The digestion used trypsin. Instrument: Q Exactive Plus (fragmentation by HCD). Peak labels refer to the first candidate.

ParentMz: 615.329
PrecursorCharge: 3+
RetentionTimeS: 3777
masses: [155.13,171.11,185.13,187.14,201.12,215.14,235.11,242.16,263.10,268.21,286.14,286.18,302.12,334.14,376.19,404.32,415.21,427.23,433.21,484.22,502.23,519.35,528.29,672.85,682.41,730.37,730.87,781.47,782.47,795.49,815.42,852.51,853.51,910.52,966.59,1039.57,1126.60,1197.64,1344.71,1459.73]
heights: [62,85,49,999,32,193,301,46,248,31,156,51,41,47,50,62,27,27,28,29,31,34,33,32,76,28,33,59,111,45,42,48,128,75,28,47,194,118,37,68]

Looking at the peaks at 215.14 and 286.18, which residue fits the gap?
A residue mass of 71.04, that of alanine (A), matches the observed gap of 71.04.

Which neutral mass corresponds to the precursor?
First m/z − 1.00728, then × 3: 1842.965 Da.

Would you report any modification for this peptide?
Affirmative: a heavy SILAC label on K14 and a heavy SILAC label on K16.

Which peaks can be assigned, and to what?
y1 (155.13) | y2 (268.21) | y3 (404.32) | y4 (519.35) | y5 (682.41) | y6 (795.49) | y7 (910.52) | y8 (1039.57) | y9 (1126.60) | y10 (1197.64) | y11 (1344.71) | y11^2 (672.85) | y12 (1459.73) | y12^2 (730.37) | y14^2 (815.42) | b2 (215.14) | b3 (286.18) | a2 (187.14) | AV internal (171.11) | IA internal (185.13) | DF-28 internal (235.11) | DF internal (263.10) | AVD internal (286.14) | DFA internal (334.14) | YDK(+8) internal (415.21) | AVDF internal (433.21) | IYDK(+8) internal (528.29) | y12^2+i (730.87)

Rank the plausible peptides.
TIAVDFASEDIYDK(+8)IK(+8)
ID confidence: very strong

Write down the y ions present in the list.
y1, y2, y3, y4, y5, y6, y7, y8, y9, y10, y11, y12 and y14.